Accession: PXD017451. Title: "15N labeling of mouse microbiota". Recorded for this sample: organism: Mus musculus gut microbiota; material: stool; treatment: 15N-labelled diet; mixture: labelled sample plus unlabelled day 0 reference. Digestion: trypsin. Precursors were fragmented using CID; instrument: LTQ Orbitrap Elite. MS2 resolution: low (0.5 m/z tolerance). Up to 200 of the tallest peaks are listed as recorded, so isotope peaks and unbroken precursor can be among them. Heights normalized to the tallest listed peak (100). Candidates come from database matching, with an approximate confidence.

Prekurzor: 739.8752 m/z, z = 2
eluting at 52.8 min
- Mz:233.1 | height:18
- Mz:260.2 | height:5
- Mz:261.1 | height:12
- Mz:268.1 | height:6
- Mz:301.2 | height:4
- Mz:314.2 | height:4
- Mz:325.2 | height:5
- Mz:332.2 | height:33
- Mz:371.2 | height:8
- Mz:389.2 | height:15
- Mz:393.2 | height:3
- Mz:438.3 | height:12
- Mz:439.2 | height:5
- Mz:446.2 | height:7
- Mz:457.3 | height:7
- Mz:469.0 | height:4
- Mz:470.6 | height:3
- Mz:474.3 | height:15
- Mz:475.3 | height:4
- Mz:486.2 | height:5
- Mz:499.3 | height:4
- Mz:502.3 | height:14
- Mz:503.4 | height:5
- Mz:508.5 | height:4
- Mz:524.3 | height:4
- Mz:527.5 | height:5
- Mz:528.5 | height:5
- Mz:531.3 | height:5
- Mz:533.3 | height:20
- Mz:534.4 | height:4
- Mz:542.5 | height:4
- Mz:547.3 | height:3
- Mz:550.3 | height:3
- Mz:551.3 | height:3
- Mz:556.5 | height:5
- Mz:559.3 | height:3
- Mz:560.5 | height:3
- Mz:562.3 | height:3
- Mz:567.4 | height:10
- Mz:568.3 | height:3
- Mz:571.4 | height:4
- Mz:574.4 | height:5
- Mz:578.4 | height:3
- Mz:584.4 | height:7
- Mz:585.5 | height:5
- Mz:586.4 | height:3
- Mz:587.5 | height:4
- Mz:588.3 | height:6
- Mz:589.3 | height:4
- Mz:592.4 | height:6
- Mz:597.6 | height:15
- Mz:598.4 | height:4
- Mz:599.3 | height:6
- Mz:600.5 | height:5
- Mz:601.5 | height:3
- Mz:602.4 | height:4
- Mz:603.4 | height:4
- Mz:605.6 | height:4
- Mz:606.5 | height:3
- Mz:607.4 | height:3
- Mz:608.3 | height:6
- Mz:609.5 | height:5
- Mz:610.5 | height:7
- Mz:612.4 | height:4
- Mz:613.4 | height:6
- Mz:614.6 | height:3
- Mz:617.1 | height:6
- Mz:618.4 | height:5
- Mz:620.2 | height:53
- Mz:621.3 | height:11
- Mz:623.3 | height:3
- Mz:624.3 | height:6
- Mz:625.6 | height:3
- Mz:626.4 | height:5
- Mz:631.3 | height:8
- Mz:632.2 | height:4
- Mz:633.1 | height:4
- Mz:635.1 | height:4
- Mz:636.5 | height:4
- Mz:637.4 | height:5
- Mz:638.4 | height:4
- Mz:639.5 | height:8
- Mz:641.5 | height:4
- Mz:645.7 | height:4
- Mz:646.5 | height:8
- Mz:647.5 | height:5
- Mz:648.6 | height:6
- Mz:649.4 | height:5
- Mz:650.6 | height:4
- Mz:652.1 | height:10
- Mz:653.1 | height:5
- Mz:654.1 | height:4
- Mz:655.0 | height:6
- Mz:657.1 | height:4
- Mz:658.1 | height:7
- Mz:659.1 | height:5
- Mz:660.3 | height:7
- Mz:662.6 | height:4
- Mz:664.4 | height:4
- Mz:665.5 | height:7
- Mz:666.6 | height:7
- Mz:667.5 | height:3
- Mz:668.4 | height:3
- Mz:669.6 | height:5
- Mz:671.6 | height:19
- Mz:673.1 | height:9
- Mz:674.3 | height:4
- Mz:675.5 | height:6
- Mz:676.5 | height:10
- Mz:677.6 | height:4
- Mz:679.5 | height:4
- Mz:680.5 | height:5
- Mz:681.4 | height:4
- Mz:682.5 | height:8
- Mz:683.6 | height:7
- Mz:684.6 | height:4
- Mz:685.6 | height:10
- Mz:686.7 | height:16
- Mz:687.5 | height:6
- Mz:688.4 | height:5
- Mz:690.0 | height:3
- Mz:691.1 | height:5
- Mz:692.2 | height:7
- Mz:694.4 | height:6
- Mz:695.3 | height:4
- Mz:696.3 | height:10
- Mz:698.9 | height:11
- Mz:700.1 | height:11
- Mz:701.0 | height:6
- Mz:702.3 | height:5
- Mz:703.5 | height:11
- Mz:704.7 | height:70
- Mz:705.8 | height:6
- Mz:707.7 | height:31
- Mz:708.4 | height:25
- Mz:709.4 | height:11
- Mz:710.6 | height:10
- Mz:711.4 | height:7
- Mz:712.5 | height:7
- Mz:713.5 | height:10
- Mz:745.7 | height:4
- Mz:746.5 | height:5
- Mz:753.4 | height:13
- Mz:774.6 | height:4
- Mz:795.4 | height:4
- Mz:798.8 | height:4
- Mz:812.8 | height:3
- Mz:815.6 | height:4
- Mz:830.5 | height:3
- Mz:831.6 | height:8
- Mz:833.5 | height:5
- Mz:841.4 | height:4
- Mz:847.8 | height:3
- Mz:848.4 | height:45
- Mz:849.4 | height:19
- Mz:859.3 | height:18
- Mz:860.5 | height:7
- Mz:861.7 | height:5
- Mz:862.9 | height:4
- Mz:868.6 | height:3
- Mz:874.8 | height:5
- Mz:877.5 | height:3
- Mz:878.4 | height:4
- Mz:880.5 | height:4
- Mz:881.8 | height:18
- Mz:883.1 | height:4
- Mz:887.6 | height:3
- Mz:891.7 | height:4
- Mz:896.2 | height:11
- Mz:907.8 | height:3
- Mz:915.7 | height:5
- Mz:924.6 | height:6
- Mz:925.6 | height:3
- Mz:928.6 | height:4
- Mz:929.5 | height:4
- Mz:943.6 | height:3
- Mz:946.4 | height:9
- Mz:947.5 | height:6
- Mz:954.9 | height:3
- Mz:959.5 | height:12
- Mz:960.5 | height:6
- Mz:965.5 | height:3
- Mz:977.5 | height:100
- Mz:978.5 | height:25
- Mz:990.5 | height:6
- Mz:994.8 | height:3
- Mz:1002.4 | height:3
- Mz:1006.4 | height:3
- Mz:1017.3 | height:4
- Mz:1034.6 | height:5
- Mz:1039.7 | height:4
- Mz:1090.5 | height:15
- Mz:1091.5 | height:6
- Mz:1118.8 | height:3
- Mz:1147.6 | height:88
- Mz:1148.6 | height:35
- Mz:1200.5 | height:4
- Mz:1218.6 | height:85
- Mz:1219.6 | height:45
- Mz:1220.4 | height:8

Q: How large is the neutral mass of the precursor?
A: (m/z − 1.00728) × 2 = 1477.736 Da.

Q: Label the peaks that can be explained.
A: 233.1 a2; 260.2 y2; 261.1 b2; 332.2 b3; 371.2 y3-H2O or b4-H2O; 389.2 b4 or y3; 446.2 y4; 474.3 a5; 502.3 b5; 503.4 b5 M+1; 533.3 y5; 534.4 y5 M+1; 620.2 y6; 621.3 y6 M+1; 631.3 b6; 632.2 b6 M+1; 841.4 b8-H2O; 848.4 y8; 849.4 y8 M+1; 859.3 b8; 946.4 b9; 947.5 b9 M+1; 959.5 y9-H2O; 977.5 y9; 978.5 y9 M+1; 1090.5 y10 or b11; 1147.6 y11; 1148.6 y11 M+1; 1218.6 y12

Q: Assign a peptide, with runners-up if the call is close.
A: M(ox)IAGLEDISSGELK (prob. 99%)

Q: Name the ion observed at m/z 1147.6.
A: The identity of the m/z 1147.6 peak is y11: the last 11 residues (GLEDISSGELK), charge 1+.